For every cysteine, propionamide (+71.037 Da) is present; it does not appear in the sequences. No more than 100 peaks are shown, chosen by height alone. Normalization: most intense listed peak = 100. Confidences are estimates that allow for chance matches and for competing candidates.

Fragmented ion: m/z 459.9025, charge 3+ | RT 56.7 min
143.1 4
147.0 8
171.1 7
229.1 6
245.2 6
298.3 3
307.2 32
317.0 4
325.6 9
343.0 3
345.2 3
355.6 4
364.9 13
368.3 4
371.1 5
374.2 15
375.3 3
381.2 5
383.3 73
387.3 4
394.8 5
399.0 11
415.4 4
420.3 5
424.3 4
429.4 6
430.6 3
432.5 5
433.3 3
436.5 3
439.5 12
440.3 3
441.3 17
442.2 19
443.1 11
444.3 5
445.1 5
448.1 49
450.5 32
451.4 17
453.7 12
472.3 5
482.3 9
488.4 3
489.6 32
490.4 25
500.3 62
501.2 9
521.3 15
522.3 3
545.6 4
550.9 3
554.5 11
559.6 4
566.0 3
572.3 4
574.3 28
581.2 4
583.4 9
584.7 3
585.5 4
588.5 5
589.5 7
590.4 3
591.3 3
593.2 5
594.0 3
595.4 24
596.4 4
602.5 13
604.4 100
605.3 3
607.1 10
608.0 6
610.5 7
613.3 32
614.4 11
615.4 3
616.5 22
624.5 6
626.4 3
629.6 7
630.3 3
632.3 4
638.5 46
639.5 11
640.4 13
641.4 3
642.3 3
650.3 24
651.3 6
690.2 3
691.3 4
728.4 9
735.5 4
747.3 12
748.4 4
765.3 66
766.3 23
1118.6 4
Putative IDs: {"AVTDLLDEM[+15.9949]NIK": "99%"}
Modifications: oxidation on M9
Molecular formula: C58H100N14O22S
Mass error: -0.0 ppm
From protein: Aldehyde-alcohol dehydrogenase (adhE1, Q184F6)
Protein positions: 502-513
Protein's organism: Clostridioides difficile
Residues the ladder does not order: A1-V2, T3-D4
What each peak is:
604.4 y10 2+
383.3 y6 2+
765.3 y6
500.3 b5
613.3 b6
307.2 b6 2+
595.4 b6-H2O or y10-H2O 2+
650.3 y5
766.3 y6 isotope
616.5 b11 2+
521.3 y4
374.2 y3
364.9 b7 2+
439.5 y7 2+
747.3 y6-H2O
614.4 b6 isotope
501.2 b5 isotope
482.3 b5-H2O
325.6 y5 2+
728.4 b7
147.0 y1
171.1 b2
651.3 y5 isotope
748.4 y6-H2O isotope
387.3 b4
1118.6 b10
143.1 a2
632.3 y5-H2O
375.3 y3 isotope
522.3 y4 isotope

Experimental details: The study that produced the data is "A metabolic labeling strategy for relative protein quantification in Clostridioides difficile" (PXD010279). The sample was sourced from Clostridioides difficile 630. Cytosolic protein from sonicated cells, 14N sample mixed 1:1 with 15N heavy standard, SDS-PAGE with 10 gel slices, in-gel trypsin digestion, iRT peptides; nanoLC C18 80 min gradient, LTQ Orbitrap Velos Pro, top-20 DDA. Sample details: strain: 630Δerm; material: cells; extract: cytosolic protein fraction; medium: brain heart infusion (BHI) complex medium; time: late exponential phase; internal standard: 15N-labelled cells grown on 15N-CDCM. Proteolysis: trypsin. For these measurements the instrument was LTQ Orbitrap Velos and fragmentation was done by CID. Fragment tolerance: 0.5 m/z.